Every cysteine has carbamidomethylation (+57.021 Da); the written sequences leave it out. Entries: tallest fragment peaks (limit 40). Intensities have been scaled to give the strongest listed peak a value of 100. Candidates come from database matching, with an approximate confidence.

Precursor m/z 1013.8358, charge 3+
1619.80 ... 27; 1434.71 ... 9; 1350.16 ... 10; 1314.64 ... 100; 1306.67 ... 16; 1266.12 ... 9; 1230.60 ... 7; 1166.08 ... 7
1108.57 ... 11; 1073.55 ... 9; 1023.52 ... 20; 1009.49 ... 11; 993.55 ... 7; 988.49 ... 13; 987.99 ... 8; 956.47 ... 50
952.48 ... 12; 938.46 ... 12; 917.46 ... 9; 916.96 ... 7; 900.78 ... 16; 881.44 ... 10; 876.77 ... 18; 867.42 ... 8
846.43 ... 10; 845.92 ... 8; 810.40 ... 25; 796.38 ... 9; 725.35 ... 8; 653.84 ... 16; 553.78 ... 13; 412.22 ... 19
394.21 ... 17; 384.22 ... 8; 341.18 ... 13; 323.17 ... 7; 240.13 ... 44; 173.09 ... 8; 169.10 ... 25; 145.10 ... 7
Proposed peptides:
#1 TAPAAPAEDAVAAAAAAPSEPSEPSRPSPQPK	firm, 99%
Molecular formula: C130H207N37O47
Calculated monoisotopic mass: 3038.4945 Da
Precursor error: -2.9 ppm
Matched intensity: 82%
Backbone bonds with an ion: 16 of 31
Protein match: Pleckstrin homology-like domain family A member 2 (PHLDA2, Q53GA4)
Location: 117-148
Organism: Homo sapiens
Neutral mass: 3038.486 Da
Stretches of unproven order: T1-A2, P3-A4, A10-V11, P18-E20, P21-E23, P24-K32
Explained peaks:
1314.64 → y(27)^2
956.47 → y(30)^3
240.13 → int(APA)
1619.80 → y(15)
810.40 → y(15)^2
169.10 → int(AP)
1023.52 → y(21)^2
412.22 → b(5)
394.21 → b(5)-18
1306.67 → y(12)
653.84 → y(12)^2
988.49 → y(20)^2 iso1
341.18 → b(4)
952.48 → y(19)^2
1108.57 → y(23)^2
1350.16 → y(28)^2
846.43 → y(16)^2 iso1
881.44 → y(17)^2
1266.12 → y(26)^2
917.46 → y(18)^2 iso1
173.09 → b(2)
384.22 → a(5)
845.92 → y(16)^2
987.99 → y(20)^2
1230.60 → y(25)^2
323.17 → b(4)-18
993.55 → y(9)
145.10 → a(2)
916.96 → y(18)^2
1166.08 → y(24)^2

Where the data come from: The sample was obtained from Homo sapiens. Conditions of this sample: clinical group: histologically normal; time: fetal; material: placenta; extract: SDS-PAGE gel protein fractionation; method: gel fractionation, LTQ Orbitrap Velos; fraction: 23. Cleaved with trypsin. Fragmentation was carried out by HCD.